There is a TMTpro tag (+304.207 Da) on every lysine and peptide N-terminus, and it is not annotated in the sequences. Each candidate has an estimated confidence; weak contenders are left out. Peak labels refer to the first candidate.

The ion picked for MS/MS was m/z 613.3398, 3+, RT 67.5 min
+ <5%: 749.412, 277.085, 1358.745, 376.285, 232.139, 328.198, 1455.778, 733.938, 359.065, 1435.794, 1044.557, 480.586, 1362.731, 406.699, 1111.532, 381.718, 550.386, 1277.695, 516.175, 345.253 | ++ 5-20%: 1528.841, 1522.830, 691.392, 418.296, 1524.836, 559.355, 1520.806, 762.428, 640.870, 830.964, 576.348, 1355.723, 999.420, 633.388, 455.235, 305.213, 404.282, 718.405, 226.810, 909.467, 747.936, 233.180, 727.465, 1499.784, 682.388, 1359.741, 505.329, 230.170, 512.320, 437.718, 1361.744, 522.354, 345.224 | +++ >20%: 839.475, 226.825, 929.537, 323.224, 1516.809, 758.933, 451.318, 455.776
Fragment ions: 451.318 -> y1 +K | 727.465 -> y3 +LY | 929.537 -> y5 +MA | 418.296 -> b1 +I | 505.329 -> b2 +S | 633.388 -> b3 +Q | 762.428 -> b4 +E | 909.467 -> b5 +M(ox) | 1111.532 -> b7 +MA | 305.213 -> intact tag
Rank 1: ISQEM(ox)MALYK, 99%
Modified residues: oxidation on M5; Calculated monoisotopic mass: 1836.9975 Da; Mass error: +0.1 ppm; Matched intensity: 19%; Order taken from the database: M6-A7, L8-Y9

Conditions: Proteins were cut into peptides with trypsin. The data come from Orbitrap Fusion Lumos.